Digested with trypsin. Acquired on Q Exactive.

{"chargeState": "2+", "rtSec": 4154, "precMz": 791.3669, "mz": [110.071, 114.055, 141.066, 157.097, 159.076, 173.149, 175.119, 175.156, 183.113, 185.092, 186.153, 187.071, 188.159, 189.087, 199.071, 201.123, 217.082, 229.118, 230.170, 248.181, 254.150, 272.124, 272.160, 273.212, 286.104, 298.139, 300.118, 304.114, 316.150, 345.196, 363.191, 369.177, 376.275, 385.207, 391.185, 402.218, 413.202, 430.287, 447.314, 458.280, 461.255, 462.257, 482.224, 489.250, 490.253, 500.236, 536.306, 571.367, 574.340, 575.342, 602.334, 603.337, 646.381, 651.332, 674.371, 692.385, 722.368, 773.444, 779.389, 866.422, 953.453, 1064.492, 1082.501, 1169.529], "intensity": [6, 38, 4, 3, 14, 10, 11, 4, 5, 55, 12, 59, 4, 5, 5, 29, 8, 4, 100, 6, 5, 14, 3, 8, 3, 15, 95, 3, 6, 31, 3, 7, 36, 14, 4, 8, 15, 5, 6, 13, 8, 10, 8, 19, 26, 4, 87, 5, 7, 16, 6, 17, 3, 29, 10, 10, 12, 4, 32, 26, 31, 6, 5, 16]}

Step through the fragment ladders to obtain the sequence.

Given a precursor m/z of 791.3669 and a charge of 2+, the neutral mass equals 1580.719 Da.

In the y series, reading runs from the C-terminus and begins at water plus a proton (19.018):
y1 376.275: +357.257 = K(+229.16)
y2 536.306: +160.031 = C(+57.02)
y3 651.332: +115.026 = D
y4 722.368: +71.036 = A
y5 779.389: +57.021 = G
y6 866.422: +87.033 = S
y7 953.453: +87.031 = S
y8 1082.501: +129.048 = E
y9 1169.529: +87.028 = S
Gap from the last y ion to MH+: 412.20 = residues left unassigned

The b-ion series, read from the N-terminus, with a start of 1.007 (one proton):
b1 114.055: +113.048 = A with the terminal +42.01
b2 185.092: +71.037 = A
b3 300.118: +115.026 = D
b4 413.202: +113.084 = L/I
b5 500.236: +87.034 = S

The peptide comes out as (+42.01)-AADISESSGADC(+57.02)K(+229.16), calculated mass 1580.719 Da. The masses do not tell L from I, so that choice is not read from the ladders.

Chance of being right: 0.99
Labelled peaks: 376.28 is y1 | 536.31 is y2 | 651.33 is y3 | 722.37 is y4 | 779.39 is y5 | 866.42 is y6 | 953.45 is y7 | 1082.50 is y8 | 1169.53 is y9 | 114.06 is b1 | 185.09 is b2 | 300.12 is b3 | 413.20 is b4 | 500.24 is b5 | 1064.49 is y8-H2O | 482.22 is b5-H2O | 157.10 is a2 | 272.12 is a3 | 385.21 is a4 | 159.08 is int(AD-CO) | 183.11 is int(IS-H2O) | 187.07 is int(AD) | 189.09 is int(SE-CO) | 199.07 is int(SE-H2O) | 201.12 is int(IS) | 217.08 is int(SE) | 229.12 is int(DI) | 286.10 is int(SES-H2O) | 298.14 is int(DIS-H2O) | 304.11 is int(SES) | 316.15 is int(DIS) | 230.17 is whole tag